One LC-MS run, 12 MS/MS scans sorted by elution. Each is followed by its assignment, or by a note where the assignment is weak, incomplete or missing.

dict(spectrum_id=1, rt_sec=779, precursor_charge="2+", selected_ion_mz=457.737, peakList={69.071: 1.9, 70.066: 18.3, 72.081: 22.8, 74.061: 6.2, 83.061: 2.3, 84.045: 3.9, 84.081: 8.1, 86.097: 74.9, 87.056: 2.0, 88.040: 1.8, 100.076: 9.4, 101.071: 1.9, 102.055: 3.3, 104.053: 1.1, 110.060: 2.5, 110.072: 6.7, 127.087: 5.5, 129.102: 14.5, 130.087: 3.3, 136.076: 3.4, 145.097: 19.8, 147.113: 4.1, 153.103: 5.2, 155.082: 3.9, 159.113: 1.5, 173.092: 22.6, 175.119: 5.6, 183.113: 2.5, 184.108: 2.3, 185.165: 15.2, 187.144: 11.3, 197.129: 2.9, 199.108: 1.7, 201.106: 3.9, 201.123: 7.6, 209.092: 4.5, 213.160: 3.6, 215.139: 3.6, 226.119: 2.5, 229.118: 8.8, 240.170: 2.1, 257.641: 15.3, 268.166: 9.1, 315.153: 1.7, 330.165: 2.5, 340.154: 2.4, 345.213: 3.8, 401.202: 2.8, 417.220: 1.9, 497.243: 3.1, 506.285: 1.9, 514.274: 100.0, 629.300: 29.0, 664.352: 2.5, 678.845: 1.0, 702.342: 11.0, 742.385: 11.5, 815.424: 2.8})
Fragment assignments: y1 at 175.119, y3 at 417.220, y4 at 514.274, y4^2 at 257.641, y5 at 629.300, y5^2 at 315.153, y6 at 742.385, b2 at 173.092, b4 at 401.202, y4-NH3 at 497.243, b2-H2O at 155.082, b3-H2O at 268.166, a2 at 145.097, internal-TL-CO at 187.144, internal-TL-H2O at 197.129, internal-LD-CO at 201.123, internal-TL at 215.139, internal-LD at 229.118, internal-TLD at 330.165, imm(P) at 70.066, imm(T) at 74.061, imm(Q-NH3) at 84.045, imm(L/I) at 86.097, imm(N) at 87.056, imm(D) at 88.040, imm(Q) at 101.071
Leading candidate: ATLDPNQR (80%) or ATIDPNQR (15%)
The sequence fits with Ile and with Leu.

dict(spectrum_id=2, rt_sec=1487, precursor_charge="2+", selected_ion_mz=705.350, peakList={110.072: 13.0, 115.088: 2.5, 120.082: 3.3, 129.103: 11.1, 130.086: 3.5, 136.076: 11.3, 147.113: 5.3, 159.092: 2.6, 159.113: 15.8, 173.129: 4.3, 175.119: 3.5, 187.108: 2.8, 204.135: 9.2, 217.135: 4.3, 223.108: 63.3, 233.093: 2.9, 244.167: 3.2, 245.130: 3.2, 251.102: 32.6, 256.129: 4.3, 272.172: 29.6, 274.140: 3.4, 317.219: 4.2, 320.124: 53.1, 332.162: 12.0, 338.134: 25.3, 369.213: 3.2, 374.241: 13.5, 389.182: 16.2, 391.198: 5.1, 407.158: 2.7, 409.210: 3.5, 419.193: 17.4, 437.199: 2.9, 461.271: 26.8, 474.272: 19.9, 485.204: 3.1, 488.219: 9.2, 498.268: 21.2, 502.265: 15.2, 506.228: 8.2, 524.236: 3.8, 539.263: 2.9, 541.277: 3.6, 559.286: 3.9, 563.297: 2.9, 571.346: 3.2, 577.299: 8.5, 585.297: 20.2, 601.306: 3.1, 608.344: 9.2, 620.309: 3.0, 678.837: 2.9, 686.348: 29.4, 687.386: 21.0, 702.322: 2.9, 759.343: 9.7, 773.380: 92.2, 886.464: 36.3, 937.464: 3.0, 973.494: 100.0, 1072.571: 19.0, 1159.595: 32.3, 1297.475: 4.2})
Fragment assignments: y1 at 175.119, y2 at 272.172, y4 at 498.268, y5 at 585.297, y6 at 686.348, y7 at 773.380, y8 at 886.464, y9 at 973.494, y10 at 1072.571, y11 at 1159.595, b2 at 251.102, b3 at 338.134, b4 at 437.199, b5 at 524.236, b2-H2O at 233.093, b3-H2O at 320.124, b4-H2O at 419.193, b5-H2O at 506.228, a2 at 223.108, a4 at 409.210, internal-SV-CO at 159.113, internal-SV at 187.108, internal-SVS-H2O at 256.129, internal-SVS at 274.140, imm(Y) at 136.076
Leading candidate: SYSVSISTSPEPR (99%)
Modified residues: none; Calculated mass: 1408.6834 Da; Order taken from the database: S1-Y2, P10-E11

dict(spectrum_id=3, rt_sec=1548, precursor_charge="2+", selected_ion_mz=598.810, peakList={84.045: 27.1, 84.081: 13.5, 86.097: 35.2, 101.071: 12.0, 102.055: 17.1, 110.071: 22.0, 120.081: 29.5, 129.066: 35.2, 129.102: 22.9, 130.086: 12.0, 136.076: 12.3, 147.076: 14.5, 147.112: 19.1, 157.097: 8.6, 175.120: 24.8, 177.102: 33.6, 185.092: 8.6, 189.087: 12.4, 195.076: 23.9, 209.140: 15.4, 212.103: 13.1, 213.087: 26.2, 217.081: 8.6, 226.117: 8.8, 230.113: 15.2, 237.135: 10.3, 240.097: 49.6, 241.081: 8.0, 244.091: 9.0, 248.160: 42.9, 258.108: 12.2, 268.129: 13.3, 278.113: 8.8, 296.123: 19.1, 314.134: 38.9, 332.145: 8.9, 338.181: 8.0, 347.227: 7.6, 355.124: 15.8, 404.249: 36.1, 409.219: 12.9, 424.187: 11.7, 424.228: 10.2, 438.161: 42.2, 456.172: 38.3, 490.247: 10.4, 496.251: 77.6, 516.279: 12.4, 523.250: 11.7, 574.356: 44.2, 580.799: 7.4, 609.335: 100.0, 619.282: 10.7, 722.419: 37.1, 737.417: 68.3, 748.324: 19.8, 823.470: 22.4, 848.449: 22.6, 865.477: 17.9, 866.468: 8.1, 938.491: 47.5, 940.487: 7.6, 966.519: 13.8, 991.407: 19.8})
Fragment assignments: y1 at 147.112, y2 at 248.160, y3 at 347.227, y4 at 404.249, y6 at 574.356, y7 at 737.417, y8 at 865.477, y9 at 966.519, b3 at 332.145, y1-H2O at 129.102, y1-NH3 at 130.086, y8-NH3 at 848.449, b2-H2O at 213.087, b3-H2O at 314.134, a1 at 102.055, imm(Q-NH3) at 84.045, imm(K-NH3) at 84.081, imm(L/I) at 86.097, imm(Q) at 101.071, imm(Y) at 136.076
Leading candidate: [Acetyl]-STTQYGIGVTK (99%)
Modified residues: acetylation on the N-terminus; Calculated mass: 1195.6085 Da; Order taken from the database: S1-T2, G6-I7

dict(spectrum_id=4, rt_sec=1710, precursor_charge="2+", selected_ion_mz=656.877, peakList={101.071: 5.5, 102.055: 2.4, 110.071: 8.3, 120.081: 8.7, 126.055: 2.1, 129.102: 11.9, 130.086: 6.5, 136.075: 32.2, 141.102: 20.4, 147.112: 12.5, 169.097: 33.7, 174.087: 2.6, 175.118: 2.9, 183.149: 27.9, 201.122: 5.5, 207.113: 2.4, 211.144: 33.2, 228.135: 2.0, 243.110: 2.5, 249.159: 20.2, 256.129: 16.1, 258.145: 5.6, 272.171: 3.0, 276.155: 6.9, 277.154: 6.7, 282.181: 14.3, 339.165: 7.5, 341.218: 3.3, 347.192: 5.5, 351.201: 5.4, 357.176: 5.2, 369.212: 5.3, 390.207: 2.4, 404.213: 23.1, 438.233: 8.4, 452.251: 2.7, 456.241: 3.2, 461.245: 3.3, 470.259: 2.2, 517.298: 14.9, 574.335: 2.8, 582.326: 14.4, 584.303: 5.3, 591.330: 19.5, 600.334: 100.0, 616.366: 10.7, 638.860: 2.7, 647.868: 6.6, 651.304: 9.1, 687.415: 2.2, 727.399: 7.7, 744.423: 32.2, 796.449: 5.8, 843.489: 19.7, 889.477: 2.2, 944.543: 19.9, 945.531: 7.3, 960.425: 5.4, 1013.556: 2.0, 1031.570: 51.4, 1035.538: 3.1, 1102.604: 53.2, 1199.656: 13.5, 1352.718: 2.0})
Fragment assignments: y1 at 147.112, y2 at 276.155, y3 at 347.192, y4 at 404.213, y5 at 517.298, y6 at 616.366, y7 at 744.423, y8 at 843.489, y9 at 944.543, y10 at 1031.570, y11 at 1102.604, y12 at 1199.656, y12^2 at 600.334, b2 at 211.144, b3 at 282.181, b4 at 369.212, b5 at 470.259, b8 at 796.449, y1-H2O at 129.102, y1-NH3 at 130.086, y2-H2O at 258.145, y7-NH3 at 727.399, y10-H2O at 1013.556, y12-H2O^2 at 591.330, b4-H2O at 351.201, b5-H2O at 452.251, a2 at 183.149, a4 at 341.218, precursor-H2O^2 at 647.868, internal-PA-CO at 141.102, internal-PA at 169.097, internal-TV at 201.122, internal-VQ at 228.135, internal-PAS at 256.129, internal-PAST at 357.176, internal-PASTV at 456.241, internal-PASTVQ at 584.303, imm(Q) at 101.071, imm(E) at 102.055
Leading candidate: LPASTVQVLGAEK (99%)
Modified residues: none; Calculated mass: 1311.7398 Da; Order taken from the database: none

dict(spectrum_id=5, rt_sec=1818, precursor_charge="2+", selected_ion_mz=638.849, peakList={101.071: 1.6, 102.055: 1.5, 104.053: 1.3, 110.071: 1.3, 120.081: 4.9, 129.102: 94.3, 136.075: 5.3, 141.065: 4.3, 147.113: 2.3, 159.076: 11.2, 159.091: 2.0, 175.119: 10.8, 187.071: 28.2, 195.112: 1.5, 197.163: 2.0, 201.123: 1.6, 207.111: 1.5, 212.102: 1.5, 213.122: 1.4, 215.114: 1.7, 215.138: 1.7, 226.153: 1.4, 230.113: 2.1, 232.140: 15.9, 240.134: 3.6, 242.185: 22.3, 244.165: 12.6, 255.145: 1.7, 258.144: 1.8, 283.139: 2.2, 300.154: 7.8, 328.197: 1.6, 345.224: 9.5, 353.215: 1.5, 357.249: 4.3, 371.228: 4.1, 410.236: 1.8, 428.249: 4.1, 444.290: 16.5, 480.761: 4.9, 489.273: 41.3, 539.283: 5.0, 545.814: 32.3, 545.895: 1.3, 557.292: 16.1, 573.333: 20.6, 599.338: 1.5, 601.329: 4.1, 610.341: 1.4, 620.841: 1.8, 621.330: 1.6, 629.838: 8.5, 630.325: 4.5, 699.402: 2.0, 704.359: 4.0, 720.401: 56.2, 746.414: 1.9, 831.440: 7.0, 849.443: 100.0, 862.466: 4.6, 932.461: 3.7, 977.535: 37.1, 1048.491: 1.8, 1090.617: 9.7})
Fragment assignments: y1 at 175.119, y2 at 232.140, y3 at 345.224, y4 at 444.290, y5 at 573.333, y6 at 720.401, y7 at 849.443, y8 at 977.535, y8^2 at 489.273, y9 at 1090.617, y9^2 at 545.814, y10^2 at 610.341, b2 at 187.071, b3 at 300.154, b4 at 428.249, b5 at 557.292, b6 at 704.359, b8 at 932.461, y2-NH3 at 215.114, y3-NH3 at 328.197, y7-H2O at 831.440, y8-NH3^2 at 480.761, y10-H2O^2 at 601.329, b4-H2O at 410.236, b5-H2O at 539.283, a2 at 159.076, precursor-H2O^2 at 629.838, internal-KE-H2O at 240.134, internal-LK at 242.185, internal-KE at 258.144, internal-ELK-H2O at 353.215, internal-ELK at 371.228, imm(E) at 102.055, imm(F) at 120.081
Leading candidate: GELKEFEVIGR (99%)
Modified residues: none; Calculated mass: 1275.6823 Da; Order taken from the database: none

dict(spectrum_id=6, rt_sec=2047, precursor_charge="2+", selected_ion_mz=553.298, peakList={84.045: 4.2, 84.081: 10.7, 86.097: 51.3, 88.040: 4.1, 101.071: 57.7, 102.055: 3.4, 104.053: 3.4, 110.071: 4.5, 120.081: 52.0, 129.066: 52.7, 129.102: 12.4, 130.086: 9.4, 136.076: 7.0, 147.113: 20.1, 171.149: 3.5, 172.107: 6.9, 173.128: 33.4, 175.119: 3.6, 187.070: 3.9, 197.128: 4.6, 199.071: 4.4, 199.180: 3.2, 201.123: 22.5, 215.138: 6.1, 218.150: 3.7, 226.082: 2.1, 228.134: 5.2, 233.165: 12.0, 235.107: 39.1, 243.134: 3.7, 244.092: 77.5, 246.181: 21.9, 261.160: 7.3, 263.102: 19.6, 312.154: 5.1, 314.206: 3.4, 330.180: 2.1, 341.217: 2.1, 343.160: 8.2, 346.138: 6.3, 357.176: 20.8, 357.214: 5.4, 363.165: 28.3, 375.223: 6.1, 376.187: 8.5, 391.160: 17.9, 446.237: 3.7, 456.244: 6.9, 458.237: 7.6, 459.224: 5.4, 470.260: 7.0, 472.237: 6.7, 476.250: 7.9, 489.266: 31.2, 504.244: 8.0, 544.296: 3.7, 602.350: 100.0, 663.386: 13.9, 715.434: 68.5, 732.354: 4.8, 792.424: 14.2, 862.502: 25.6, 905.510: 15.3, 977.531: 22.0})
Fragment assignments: y1 at 147.113, y2 at 246.181, y3 at 375.223, y4 at 489.266, y5 at 602.350, y6 at 715.434, y7 at 862.502, y8 at 977.531, b2 at 129.066, b3 at 244.092, b4 at 391.160, b5 at 504.244, y1-H2O at 129.102, y1-NH3 at 130.086, y3-H2O at 357.214, y4-NH3 at 472.237, b3-H2O at 226.082, a2 at 101.071, a4 at 363.165, a5 at 476.250, precursor-H2O^2 at 544.296, internal-AD at 187.070, internal-IN at 228.134, internal-FI-CO at 233.165, internal-DF-CO at 235.107, internal-FI at 261.160, internal-DF at 263.102, internal-IIN at 341.217, internal-NEV at 343.160, internal-INE at 357.176, internal-DFI at 376.187, internal-INEV at 456.244, internal-IINE at 470.260, imm(E-H2O) at 84.045, imm(K-NH3) at 84.081, imm(L/I) at 86.097, imm(D) at 88.040, imm(E) at 102.055, imm(F) at 120.081
Leading candidate: GADFIINEVK (99%)
Modified residues: none; Calculated mass: 1104.5815 Da; Order taken from the database: G1-A2

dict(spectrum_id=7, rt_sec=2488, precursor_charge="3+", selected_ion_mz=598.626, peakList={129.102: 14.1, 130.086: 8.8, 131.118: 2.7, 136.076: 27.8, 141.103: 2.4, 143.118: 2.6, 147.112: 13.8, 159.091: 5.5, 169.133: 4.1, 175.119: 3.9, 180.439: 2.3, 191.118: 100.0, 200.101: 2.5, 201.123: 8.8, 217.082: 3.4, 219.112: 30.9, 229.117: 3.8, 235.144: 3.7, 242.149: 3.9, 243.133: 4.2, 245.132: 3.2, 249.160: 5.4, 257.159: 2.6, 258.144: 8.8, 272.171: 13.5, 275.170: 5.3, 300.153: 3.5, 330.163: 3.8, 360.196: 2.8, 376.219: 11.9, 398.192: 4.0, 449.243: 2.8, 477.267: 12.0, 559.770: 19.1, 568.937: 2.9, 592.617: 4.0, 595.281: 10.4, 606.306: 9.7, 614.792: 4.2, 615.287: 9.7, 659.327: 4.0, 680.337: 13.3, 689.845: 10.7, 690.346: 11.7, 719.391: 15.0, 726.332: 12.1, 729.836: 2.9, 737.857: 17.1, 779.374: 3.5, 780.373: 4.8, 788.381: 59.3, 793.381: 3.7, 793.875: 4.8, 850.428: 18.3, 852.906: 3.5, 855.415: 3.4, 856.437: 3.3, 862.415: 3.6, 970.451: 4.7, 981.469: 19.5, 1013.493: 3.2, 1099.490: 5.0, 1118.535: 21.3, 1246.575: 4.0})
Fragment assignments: y1 at 147.112, y2 at 275.170, y3 at 376.219, y4 at 477.267, y5 at 606.306, y6 at 719.391, y6^2 at 360.196, y7 at 850.428, y8 at 981.469, y9 at 1118.535, y9^2 at 559.770, y10 at 1246.575, y11^2 at 680.337, y12^2 at 737.857, y13^2 at 788.381, b2 at 219.112, y1-H2O at 129.102, y1-NH3 at 130.086, y2-H2O at 257.159, y2-NH3 at 258.144, y10-H2O^2 at 614.792, y10-NH3^2 at 615.287, y13-H2O^2 at 779.374, y14-H2O^2 at 852.906, b7-H2O^2 at 398.192, a2 at 191.118, precursor-H2O^3 at 592.617, internal-DL-CO at 201.123, internal-TD at 217.082, internal-DL at 229.117, internal-LQ at 242.149, internal-LE at 243.133, internal-ML at 245.132, internal-TDL at 330.163
Leading candidate: AFTDLQHMMLETTQK (99%)
Modified residues: none; Calculated mass: 1792.8488 Da; Order taken from the database: A1-F2

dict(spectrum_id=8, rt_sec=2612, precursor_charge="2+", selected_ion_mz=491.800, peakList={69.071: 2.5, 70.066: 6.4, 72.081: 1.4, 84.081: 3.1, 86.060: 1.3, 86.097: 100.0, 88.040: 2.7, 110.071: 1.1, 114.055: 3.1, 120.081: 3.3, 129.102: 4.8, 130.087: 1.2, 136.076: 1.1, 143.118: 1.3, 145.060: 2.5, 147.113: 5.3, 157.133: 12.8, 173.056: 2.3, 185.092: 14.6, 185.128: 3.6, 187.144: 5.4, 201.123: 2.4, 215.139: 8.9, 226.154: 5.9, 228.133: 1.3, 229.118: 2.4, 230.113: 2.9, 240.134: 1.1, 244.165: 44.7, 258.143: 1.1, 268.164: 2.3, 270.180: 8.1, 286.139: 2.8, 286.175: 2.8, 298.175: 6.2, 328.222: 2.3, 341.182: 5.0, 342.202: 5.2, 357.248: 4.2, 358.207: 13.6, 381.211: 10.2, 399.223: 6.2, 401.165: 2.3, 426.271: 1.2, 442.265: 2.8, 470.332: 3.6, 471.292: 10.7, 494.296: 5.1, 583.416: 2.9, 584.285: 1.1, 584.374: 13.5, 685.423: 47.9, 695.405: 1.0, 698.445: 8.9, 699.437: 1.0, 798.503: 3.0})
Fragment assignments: y1 at 147.113, y2 at 244.165, y3 at 358.207, y4 at 471.292, y5 at 584.374, y6 at 685.423, y7 at 798.503, b1 at 114.055, b2 at 185.092, b3 at 298.175, b4 at 399.223, y1-H2O at 129.102, y1-NH3 at 130.087, y2-H2O at 226.154, y3-NH3 at 341.182, y8-H2O^2 at 426.271, b4-H2O at 381.211, b5-H2O at 494.296, a1 at 86.060, a3 at 270.180, internal-AI-CO at 157.133, internal-AI at 185.128, internal-IT-CO at 187.144, internal-IT at 215.139, internal-LN at 228.133, internal-AIT-H2O at 268.164, internal-AIT at 286.175, internal-ITL at 328.222, internal-TLLN at 442.265, imm(P) at 70.066, imm(K-NH3) at 84.081, imm(L/I) at 86.097
Leading candidate: [Acetyl]-AAITLLNPK (99%)
Modified residues: acetylation on the N-terminus; Calculated mass: 981.5859 Da; Order taken from the database: none

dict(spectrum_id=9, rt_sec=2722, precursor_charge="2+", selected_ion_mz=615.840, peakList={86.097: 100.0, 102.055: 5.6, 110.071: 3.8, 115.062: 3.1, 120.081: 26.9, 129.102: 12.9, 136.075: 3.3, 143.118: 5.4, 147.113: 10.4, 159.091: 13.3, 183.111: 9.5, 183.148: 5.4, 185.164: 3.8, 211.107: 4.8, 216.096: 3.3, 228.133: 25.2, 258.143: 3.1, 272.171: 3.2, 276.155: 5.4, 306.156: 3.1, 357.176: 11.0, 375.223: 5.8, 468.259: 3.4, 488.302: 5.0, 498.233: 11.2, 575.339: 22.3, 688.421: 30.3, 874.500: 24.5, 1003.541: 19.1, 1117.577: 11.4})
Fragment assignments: y1 at 147.113, y2 at 276.155, y3 at 375.223, y4 at 488.302, y5 at 575.339, y6 at 688.421, y7 at 874.500, y8 at 1003.541, y9 at 1117.577, b2 at 228.133, b3 at 357.176, y1-H2O at 129.102, y2-H2O at 258.143, b2-NH3 at 211.107, imm(L/I) at 86.097, imm(E) at 102.055, imm(W) at 159.091
Leading candidate: INEWLSLVEK (99%)
Modified residues: none; Calculated mass: 1229.6656 Da; Order taken from the database: none

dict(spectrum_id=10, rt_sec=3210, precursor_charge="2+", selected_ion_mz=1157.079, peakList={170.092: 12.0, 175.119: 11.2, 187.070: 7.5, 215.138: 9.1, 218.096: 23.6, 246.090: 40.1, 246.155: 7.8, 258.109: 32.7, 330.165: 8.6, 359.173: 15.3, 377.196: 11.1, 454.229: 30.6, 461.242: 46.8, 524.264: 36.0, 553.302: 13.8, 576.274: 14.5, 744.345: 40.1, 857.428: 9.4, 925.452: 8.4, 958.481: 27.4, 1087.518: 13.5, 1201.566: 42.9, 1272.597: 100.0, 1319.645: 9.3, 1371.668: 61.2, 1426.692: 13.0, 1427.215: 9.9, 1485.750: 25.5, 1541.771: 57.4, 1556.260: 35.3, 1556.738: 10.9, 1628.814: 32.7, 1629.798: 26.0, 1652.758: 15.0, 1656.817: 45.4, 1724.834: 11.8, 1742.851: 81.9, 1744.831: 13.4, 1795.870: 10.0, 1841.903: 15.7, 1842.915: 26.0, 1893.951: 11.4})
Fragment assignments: y1 at 175.119, y2 at 246.155, y3 at 377.196, y4 at 524.264, y6 at 744.345, y7 at 857.428, y8 at 958.481, y9 at 1087.518, y10 at 1201.566, y11 at 1272.597, y12 at 1371.668, y14 at 1541.771, y15 at 1628.814, y16 at 1742.851, y17 at 1841.903, b2 at 215.138, y16-H2O at 1724.834, b5-H2O at 454.229, b6-H2O at 553.302, b10-NH3 at 925.452, internal-GE at 187.070, internal-GEA at 258.109, y17 13C at 1842.915
Leading candidate: TIGEAVNSGLVANETLGYFMAR (99%)
Modified residues: none; Calculated mass: 2312.1471 Da; Order taken from the database: T1-I2, G3-A5, G9-L10, G17-Y18

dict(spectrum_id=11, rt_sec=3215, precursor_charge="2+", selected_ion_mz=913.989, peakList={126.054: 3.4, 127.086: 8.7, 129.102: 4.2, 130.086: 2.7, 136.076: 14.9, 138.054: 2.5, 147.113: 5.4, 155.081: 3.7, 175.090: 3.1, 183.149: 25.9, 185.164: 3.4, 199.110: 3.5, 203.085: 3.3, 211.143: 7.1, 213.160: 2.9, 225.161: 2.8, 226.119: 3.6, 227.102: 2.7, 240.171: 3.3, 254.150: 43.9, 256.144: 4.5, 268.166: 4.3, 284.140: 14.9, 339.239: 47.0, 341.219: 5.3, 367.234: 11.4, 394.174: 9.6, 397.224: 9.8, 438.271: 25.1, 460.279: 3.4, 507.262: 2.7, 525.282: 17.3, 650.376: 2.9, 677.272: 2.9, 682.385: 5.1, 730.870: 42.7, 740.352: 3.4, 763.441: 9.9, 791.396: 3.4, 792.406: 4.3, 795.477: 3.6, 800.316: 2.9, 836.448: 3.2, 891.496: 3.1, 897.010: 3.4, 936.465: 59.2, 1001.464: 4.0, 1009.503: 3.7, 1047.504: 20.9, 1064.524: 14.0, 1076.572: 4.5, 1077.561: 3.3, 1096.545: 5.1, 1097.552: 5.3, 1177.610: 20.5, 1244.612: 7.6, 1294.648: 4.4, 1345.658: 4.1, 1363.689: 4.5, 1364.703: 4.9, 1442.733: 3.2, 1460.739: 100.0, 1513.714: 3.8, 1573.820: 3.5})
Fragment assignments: y1 at 147.113, y4 at 460.279, y8 at 936.465, y9 at 1064.524, y10 at 1177.610, y11 at 1363.689, y12 at 1460.739, y12^2 at 730.870, y13 at 1573.820, b3 at 254.150, b4 at 367.234, b7 at 763.441, y1-NH3 at 130.086, y9-NH3 at 1047.504, y12-H2O at 1442.733, a2 at 129.102, a4 at 339.239, internal-GP-CO at 127.086, internal-GP at 155.081, internal-PL-CO at 183.149, internal-PL at 211.143, internal-QP at 226.119, internal-PW-CO at 256.144, internal-GPL at 268.166, internal-PW at 284.140, internal-LPW at 397.224, internal-PWLQ at 525.282, internal-PYTDEA at 677.272, imm(Y) at 136.076, y11 13C at 1364.703
Leading candidate: VGPLPWLQPYTDEAIK (99%)
Modified residues: none; Calculated mass: 1825.9614 Da; Order taken from the database: V1-P3, P9-D12, E13-I15

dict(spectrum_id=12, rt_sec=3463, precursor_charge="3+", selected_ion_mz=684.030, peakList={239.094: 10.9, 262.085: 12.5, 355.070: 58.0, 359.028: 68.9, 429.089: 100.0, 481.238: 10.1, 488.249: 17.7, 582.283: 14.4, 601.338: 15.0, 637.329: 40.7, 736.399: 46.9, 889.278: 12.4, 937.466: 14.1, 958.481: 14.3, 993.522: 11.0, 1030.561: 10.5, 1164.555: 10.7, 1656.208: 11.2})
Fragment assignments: y4 at 481.238, y6 at 637.329, y7 at 736.399, y10 at 993.522, b2 at 262.085, b4 at 488.249, b5 at 601.338, b8 at 958.481
Leading candidate: NM[Oxidation]IILPEMVGSIVGVYNGK (90%)
Modified residues: oxidation on M2; Calculated mass: 2049.0639 Da; Order taken from the database: N1-M2, P6-M8, G10-I12, G14-V15, Y16-K19

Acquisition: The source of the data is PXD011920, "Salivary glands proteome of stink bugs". Salivary glands of four mature females per species dissected, sonicated in extraction buffer, centrifuged; reduced, alkylated, 2D Clean-Up Kit, in-solution trypsin digestion; nanoLC-ESI Q Exactive Plus, positive mode. The sample: material: salivary glands (mature females); extract: soluble protein, trypsin digest. Protein digestion was performed with trypsin. Instrument of acquisition: Q Exactive Plus.